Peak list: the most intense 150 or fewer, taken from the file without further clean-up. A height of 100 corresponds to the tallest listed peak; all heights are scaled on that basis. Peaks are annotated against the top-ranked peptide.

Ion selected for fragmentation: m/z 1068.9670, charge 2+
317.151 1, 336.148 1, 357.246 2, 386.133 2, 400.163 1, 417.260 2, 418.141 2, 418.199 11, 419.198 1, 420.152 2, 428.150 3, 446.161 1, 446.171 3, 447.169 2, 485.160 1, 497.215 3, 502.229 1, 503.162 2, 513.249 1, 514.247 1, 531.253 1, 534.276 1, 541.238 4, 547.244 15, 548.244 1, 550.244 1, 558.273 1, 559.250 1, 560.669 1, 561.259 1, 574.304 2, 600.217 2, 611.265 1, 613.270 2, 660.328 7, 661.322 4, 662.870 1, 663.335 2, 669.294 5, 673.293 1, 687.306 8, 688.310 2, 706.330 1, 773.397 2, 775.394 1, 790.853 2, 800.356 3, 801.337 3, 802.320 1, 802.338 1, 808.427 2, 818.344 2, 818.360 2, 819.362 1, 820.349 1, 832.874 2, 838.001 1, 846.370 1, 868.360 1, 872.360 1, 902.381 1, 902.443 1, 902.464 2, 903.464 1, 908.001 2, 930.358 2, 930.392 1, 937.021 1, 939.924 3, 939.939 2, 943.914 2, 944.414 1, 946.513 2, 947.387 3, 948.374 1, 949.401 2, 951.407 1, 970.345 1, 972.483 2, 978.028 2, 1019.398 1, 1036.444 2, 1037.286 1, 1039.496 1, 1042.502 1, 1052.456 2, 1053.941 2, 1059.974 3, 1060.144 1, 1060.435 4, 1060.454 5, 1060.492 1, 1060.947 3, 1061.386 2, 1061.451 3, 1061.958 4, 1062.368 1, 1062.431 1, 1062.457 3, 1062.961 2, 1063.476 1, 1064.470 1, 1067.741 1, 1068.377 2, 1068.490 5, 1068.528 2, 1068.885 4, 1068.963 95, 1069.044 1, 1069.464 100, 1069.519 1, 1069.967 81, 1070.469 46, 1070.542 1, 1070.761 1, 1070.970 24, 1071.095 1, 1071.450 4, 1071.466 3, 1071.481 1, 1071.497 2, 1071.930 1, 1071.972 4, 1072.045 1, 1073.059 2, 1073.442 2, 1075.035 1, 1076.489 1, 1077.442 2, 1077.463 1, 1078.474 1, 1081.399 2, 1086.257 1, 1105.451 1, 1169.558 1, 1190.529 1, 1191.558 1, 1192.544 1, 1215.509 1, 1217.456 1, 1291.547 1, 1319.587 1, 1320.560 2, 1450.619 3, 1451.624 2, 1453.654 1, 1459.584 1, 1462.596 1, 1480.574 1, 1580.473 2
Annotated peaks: y3 (418.199) | y4 (547.244) | y5 (660.328) | y6 (773.397) | y7 (902.464) | y9 (1190.529) | y10 (1319.587) | y11 (1450.619) | y13++ (846.370) | b4 (446.171) | b5 (559.250) | b6 (687.306) | b7 (818.360) | b8 (947.387) | b4-H2O (428.150) | b5-H2O (541.238) | b6-H2O (669.294) | b7-H2O (800.356) | b7-NH3 (801.337) | b8-NH3 (930.358) | b10-H2O (1217.456) | b12-H2O (1459.584) | a5 (531.253) | precursor-H2O++ (1059.974) | precursor-NH3++ (1060.454) | precursor++ (1068.963) | LQME internal (502.229) | y3 iso1 (419.198) | y4 iso1 (548.244) | b6 iso1 (688.310) | b7-NH3 iso1 (802.338) | b7 iso1 (819.362) | y7 iso1 (903.464) | precursor++ iso1 (1069.464) | precursor++ iso2 (1069.967) | precursor++ iso3 (1070.469) | y11 iso1 (1451.624)
Best candidate: EMGQLQMEQC[+57.0215]ELLEDQR [confident]
PTMs: carbamidomethylation on C10
Calculated monoisotopic mass: 2135.9286 Da
Error: -4.3 ppm
Cleavages seen: 10 of 16
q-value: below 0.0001
Observed mass: 2135.919 Da
Order not fixed by the main ion series: E1-Q4, Q9-C10, D15-R17

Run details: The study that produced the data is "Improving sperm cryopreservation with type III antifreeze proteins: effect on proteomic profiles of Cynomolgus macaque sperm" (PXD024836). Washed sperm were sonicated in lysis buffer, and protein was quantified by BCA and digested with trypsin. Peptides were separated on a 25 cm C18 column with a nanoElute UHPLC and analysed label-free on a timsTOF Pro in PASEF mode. Sample details: organism: Macaca fascicularis; material: sperm. Enzymatic digestion was performed using trypsin. The mass spectrometer used for acquisition was timsTOF Pro.